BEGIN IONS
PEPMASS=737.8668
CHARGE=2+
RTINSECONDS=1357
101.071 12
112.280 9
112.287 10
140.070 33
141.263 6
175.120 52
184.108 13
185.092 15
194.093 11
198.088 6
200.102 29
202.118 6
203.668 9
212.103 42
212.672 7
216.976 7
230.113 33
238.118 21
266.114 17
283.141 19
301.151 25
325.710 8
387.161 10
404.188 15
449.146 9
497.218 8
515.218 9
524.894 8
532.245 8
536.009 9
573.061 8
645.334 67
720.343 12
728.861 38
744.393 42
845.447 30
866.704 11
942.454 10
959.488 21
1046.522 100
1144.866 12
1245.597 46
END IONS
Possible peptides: {"QTAQSNTVLQNDR": 0.99}
Modifications: none; Formula: C58H99N21O24; Theoretical neutral mass: 1473.7172 Da; Precursor mass error: +1.3 ppm; Cleavages seen: 10 of 12; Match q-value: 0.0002; Residues the ladder does not order: Q1-T2, N11-D12
Peak annotations:
101.071: a1
175.120: y1
200.102: internal AQ
202.118: a2
212.103: b2-H2O
230.113: b2
283.141: b3-H2O
301.151: b3
387.161: y3-NH3
404.188: y3
515.218: y4-NH3
532.245: y4
645.334: y5
728.861: p-H2O²⁺
744.393: y6
845.447: y7
942.454: y8-NH3
959.488: y8
1046.522: y9

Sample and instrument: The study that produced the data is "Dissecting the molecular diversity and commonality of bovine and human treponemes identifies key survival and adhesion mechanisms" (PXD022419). Sample conditions: organism: Treponema pedis; material: cell pellet. Protein cleavage by trypsin. Data were collected on Q Exactive.